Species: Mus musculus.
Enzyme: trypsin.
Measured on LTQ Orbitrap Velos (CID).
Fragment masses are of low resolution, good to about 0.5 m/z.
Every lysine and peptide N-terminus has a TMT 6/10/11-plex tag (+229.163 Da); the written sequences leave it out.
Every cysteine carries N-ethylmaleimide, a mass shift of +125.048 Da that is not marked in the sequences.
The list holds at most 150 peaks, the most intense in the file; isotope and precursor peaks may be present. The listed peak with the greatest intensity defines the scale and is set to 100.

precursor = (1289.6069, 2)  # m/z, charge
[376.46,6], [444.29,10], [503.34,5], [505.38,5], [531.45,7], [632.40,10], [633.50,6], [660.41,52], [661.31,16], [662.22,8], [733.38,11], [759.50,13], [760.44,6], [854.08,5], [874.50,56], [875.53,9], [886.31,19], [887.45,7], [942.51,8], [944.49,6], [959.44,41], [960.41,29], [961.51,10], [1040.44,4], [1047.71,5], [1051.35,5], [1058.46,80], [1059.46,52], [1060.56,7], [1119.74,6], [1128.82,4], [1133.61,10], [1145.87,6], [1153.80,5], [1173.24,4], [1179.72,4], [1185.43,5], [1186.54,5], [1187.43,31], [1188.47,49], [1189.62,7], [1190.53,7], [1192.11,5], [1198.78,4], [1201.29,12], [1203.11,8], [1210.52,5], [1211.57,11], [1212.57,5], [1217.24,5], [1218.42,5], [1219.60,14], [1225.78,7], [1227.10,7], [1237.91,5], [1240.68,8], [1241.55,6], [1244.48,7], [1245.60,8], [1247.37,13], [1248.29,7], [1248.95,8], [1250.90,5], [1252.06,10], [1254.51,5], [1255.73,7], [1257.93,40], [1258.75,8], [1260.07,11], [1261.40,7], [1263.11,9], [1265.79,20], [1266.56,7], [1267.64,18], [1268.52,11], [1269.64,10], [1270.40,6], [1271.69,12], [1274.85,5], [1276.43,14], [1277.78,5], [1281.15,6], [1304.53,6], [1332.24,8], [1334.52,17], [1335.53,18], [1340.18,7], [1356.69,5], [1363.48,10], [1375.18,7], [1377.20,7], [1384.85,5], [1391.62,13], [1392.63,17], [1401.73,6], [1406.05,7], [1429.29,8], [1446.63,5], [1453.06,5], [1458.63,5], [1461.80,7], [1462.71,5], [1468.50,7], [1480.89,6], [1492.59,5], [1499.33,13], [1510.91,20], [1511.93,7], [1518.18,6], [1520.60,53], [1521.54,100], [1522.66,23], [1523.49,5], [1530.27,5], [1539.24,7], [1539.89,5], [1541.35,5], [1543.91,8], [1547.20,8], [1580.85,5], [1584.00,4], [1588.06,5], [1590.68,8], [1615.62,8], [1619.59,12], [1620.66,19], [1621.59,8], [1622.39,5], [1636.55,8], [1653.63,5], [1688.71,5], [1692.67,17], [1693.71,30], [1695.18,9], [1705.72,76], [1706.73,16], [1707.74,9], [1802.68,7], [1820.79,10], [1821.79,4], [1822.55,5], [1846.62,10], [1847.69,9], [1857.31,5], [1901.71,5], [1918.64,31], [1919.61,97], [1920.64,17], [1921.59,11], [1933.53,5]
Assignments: 444.29 -> b2, 503.34 -> a3, 505.38 -> y2, 632.40 -> a4, 660.41 -> b4, 661.31 -> b4 13C, 733.38 -> y3, 886.31 -> b6, 887.45 -> b6 13C, 959.44 -> y5, 960.41 -> y5 13C, 1040.44 -> b8-H2O, 1058.46 -> b8, 1059.46 -> b8 13C, 1187.43 -> y6, 1244.48 -> b9, 1334.52 -> y7, 1335.53 -> y7 13C, 1391.62 -> b10, 1520.60 -> y8, 1619.59 -> b11, 1688.71 -> a12, 1692.67 -> y10, 1901.71 -> y12-NH3, 1918.64 -> y12
Candidate sequences: {"LTSEPEGDWFCPECEK": "confident"}
Mods: only the fixed ones
Theoretical neutral mass: 2577.1809 Da
Share of listed intensity explained: 29%
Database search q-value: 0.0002
Taxon: Mus musculus
Measured neutral mass: 2577.199 Da